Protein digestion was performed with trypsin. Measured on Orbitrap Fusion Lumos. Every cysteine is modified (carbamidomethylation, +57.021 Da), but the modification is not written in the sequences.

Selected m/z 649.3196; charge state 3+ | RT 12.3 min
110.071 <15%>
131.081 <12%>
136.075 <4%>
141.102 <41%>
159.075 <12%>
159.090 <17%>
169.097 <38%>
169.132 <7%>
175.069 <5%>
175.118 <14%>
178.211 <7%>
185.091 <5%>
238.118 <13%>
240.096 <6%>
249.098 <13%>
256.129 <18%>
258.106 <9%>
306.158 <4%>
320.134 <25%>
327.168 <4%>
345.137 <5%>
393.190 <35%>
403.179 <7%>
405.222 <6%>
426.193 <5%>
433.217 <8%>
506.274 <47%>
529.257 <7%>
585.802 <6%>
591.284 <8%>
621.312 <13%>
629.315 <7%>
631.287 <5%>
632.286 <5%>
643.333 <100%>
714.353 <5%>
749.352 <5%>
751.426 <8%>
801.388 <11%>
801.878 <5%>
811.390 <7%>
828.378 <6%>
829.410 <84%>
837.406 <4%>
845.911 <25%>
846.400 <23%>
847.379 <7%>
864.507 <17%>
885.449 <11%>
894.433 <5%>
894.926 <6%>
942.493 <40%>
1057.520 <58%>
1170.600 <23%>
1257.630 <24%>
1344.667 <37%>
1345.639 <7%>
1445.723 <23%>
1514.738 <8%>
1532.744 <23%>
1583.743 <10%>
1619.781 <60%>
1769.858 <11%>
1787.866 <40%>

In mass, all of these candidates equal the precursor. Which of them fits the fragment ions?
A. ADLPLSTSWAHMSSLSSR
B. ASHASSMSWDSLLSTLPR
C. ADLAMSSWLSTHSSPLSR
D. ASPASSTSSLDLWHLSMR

Chosen: D (ASPASSTSSLDLWHLSMR). b and y ions matched: 1 for A, 4 for B, 1 for C and 23 for D.

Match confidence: 0.99
Fragment matches: imm(H) 110.071, a2 131.081, int PA-CO 141.102, b2 159.075, imm(W) 159.090, int PA 169.097, int SS 175.069, y1 175.118, int SP 185.091, b3-H2O 238.118, b3 256.129, y2 306.158, b4 327.168, y3 393.190, int SSLD 403.179, y4 506.274, y8^2 529.257, y9^2 585.802, y10^2 629.315, y5 643.333, y12-H2O^2 714.353, y14-H2O^2 801.388, y14-NH3^2 801.878, y6-H2O 811.390, y6 829.410, y15-NH3^2 837.406, y15^2 845.911, y16^2 894.433, y7 942.493, y8 1057.520, y9 1170.600, y10 1257.630, y11 1344.667, y12 1445.723, y13-H2O 1514.738, y13 1532.744, y14 1619.781, y16-H2O 1769.858, y16 1787.866